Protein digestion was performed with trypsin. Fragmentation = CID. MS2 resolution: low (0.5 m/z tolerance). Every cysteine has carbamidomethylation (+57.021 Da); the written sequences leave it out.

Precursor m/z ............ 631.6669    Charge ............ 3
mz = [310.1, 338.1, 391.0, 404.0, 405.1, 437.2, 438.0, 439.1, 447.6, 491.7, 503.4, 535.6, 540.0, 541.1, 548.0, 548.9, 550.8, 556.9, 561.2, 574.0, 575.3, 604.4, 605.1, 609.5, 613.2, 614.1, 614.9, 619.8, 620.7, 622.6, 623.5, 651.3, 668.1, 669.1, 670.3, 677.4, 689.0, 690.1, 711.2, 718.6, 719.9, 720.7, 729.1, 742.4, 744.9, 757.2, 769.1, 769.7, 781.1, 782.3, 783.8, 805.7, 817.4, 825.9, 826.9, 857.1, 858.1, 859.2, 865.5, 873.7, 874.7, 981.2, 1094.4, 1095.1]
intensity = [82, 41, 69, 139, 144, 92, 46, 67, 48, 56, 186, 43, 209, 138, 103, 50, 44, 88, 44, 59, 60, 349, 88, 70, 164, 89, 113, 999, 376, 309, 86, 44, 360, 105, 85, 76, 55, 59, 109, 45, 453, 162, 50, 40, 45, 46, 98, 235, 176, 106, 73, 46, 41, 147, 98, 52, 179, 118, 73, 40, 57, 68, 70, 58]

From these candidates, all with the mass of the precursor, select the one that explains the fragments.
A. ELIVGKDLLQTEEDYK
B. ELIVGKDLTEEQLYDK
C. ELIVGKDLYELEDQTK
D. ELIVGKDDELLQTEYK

Answer: D
The b and y ion matches total 8 for A, 5 for B, 6 for C and 14 for D.

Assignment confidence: near certain, 99%
Interpreted peaks:
719.9 y12^2+
668.1 y5
604.4 b11-H2O^2+
769.7 y13^2+
540.0 y4
781.1 y6
613.2 b11^2+
825.9 y14^2+
669.1 y5 isotope
437.2 b4-H2O
556.9 b10^2+
310.1 y2
677.4 b12^2+
1094.4 b10-H2O
439.1 y3
447.6 y7^2+
338.1 b3-H2O